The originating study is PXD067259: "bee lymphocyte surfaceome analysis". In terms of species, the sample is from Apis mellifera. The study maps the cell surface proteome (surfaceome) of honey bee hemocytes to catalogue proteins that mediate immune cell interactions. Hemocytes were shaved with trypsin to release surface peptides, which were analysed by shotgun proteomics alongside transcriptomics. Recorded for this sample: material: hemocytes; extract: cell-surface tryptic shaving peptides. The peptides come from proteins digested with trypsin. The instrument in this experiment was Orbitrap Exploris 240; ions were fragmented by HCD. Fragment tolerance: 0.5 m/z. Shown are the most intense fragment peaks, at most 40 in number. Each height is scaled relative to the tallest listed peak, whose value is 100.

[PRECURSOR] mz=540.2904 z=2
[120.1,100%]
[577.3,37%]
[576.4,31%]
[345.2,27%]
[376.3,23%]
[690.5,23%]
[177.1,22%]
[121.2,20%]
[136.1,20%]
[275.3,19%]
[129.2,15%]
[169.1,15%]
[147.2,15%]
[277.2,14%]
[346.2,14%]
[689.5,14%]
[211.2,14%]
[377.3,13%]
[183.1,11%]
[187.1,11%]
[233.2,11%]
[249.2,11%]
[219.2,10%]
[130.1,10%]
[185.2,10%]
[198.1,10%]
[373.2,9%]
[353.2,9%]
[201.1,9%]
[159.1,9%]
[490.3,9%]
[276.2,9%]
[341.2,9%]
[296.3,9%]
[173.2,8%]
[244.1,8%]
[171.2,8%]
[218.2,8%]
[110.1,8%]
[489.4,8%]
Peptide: EGGFLSLTGAK
Estimated probability: 0.99
Modified residues: none | Precursor error: +0.3 ppm | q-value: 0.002 | Observed mass: 1078.566 Da | Order not fixed by the main ion series: E1-G2
Fragment assignments: immonium F = 120.1, y6+ = 576.4, y4+ = 376.3, y3+ = 275.3, y1-H2O+ = 129.2, b2-H2O+ = 169.1, y1+ = 147.2, y7+ = 689.5, b2+ = 187.1, b4-H2O+ = 373.2, y2-NH3+ = 201.1, a2+ = 159.1, b3+ = 244.1, y2+ = 218.2, y5+ = 489.4